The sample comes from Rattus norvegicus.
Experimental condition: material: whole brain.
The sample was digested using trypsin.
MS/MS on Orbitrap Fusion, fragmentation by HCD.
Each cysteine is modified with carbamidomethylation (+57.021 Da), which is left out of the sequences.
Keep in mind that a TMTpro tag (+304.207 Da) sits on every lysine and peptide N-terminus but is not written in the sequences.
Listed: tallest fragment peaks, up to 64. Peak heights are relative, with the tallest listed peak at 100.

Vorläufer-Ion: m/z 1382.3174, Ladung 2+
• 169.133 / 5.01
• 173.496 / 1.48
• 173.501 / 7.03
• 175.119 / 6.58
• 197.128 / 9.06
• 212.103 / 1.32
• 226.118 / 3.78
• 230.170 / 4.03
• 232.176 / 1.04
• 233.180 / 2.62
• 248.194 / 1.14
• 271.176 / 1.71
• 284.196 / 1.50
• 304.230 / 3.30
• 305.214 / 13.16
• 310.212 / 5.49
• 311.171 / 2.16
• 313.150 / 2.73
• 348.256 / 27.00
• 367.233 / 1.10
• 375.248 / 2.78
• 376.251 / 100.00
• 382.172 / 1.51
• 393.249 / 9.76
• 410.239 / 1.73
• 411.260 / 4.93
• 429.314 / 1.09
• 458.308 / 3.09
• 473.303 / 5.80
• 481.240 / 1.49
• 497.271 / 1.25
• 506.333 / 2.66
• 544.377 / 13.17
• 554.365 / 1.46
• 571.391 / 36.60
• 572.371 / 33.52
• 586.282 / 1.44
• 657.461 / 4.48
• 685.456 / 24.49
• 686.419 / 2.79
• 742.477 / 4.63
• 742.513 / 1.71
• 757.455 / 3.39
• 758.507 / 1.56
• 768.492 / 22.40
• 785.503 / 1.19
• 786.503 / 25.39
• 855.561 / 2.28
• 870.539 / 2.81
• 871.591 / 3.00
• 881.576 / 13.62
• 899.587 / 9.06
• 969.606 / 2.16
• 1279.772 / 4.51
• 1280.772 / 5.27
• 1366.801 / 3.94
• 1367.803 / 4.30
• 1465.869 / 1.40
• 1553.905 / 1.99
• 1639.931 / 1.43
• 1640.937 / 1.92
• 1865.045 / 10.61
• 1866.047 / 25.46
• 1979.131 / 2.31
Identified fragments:
- PV-CO internal, 169.13
- y1, 175.12
- PV internal, 197.13
- PN internal, 212.10
- PQ internal, 226.12
- y2-NH3, 271.18
- VIA internal, 284.20
- tag ion, 305.21
- PVI internal, 310.21
- PNV internal, 311.17
- PQS internal, 313.15
- a1, 348.26
- b1, 376.25
- PNVV internal, 410.24
- PVIT internal, 411.26
- y4, 458.31
- b2, 473.30
- a3, 544.38
- b3-H2O, 554.37
- y5, 571.39
- b3, 572.37
- PQSSVS internal, 586.28
- a4, 657.46
- b4, 685.46
- y6, 686.42
- y7, 757.46
- a5, 758.51
- b5-H2O, 768.49
- b5, 786.50
- y8, 870.54
- a6, 871.59
- b6-H2O, 881.58
- b6, 899.59
- y9, 969.61
- y12, 1279.77
- y12 isotope, 1280.77
- y13, 1366.80
- y13 isotope, 1367.80
- y14, 1465.87
- y16, 1639.93
- y16 isotope, 1640.94
- y18, 1865.05
Suggested sequence: APVITIPQSSVSPNVVIADLGLIR, 0.99
Mods: only the fixed ones
Molecular formula: C119[13C]7H216N30[15N]2O36
Calculated mass: 2762.6231 Da
Source protein: Vacuolar protein sorting 13 homolog C (Vps13c, A0A8I5ZMR7)
Organism: Rattus norvegicus